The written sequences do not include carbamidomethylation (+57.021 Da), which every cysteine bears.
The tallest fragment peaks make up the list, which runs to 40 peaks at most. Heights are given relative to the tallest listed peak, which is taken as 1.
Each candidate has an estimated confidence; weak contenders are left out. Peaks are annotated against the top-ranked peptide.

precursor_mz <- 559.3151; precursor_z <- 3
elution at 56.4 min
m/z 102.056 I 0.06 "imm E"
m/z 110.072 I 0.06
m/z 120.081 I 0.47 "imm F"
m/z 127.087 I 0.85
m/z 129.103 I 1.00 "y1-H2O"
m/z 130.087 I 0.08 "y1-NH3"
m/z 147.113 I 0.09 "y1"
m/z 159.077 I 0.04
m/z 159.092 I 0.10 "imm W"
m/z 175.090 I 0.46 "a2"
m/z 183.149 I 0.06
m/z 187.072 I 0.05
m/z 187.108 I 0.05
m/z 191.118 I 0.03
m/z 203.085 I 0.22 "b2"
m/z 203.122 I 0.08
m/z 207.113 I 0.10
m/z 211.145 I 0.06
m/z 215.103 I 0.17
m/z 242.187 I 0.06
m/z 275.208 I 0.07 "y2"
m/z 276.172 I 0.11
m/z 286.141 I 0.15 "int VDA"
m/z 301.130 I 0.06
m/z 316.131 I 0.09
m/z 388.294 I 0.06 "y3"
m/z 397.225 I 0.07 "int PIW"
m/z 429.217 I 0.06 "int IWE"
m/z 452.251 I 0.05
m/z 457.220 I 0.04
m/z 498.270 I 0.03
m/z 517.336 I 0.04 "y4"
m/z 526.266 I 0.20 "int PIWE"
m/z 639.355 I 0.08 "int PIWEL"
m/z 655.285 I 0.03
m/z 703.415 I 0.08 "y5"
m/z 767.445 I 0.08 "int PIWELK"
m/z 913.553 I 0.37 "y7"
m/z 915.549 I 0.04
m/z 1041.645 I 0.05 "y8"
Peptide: AMVDAFKPIWELKK, very strong
Error: +4.0 ppm
Explained intensity: 65%
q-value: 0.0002

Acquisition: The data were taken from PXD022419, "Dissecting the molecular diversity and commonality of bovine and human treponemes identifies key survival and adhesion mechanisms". The sample: material: cell pellet. Peptides were produced with trypsin as the protease. The experiment used Q Exactive as its mass spectrometer.